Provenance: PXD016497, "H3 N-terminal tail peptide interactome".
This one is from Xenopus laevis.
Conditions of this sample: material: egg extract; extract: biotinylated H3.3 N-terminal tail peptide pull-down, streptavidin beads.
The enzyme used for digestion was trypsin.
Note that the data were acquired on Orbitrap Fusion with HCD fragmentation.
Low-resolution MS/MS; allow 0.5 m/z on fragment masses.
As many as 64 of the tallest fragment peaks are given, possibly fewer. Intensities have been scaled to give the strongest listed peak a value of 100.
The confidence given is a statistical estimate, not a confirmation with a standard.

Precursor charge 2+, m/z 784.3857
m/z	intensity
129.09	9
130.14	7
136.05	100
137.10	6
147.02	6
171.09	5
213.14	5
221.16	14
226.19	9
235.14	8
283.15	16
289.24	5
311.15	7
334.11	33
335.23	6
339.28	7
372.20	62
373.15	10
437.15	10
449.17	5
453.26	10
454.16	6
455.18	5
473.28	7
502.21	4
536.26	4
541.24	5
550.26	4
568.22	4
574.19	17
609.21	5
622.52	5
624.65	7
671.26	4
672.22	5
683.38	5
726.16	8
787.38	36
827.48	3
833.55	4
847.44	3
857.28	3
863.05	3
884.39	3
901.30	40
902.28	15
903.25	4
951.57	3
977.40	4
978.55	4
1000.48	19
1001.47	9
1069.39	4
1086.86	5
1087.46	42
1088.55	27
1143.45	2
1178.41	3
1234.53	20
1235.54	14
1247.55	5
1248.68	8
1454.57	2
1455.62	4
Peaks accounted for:
ion	m/z
y1 +K	147.02
y3 +PQ	372.20
y4 +T	473.28
y5 +T	574.19
y8 +DPD	901.30
y9 +V	1000.48
y10 +S	1087.46
y11 +F	1234.53
y13 +GY	1454.57
b2 +LG	171.09
b3 +Y	334.11
b5 +FS	568.22
y1-H2O	129.09
y6-H2O	671.26
y6-NH3	672.22
y8-NH3	884.39
y10-H2O	1069.39
b5-H2O	550.26
b9-NH3	977.40
b11-H2O	1178.41
a4	453.26
imm. Y	136.05
y3 13C	373.15
y8 13C	902.28
y9 13C	1001.47
y10 13C	1088.55
y11 13C	1235.54
Match: LGYFSVDPDTTPQK (99%)
PTMs: none | Mass error: +0.2 ppm | Share of listed intensity explained: 66% | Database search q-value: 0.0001 | Neutral mass: 1566.757 Da | Order taken from the database: D7-D9, P12-Q13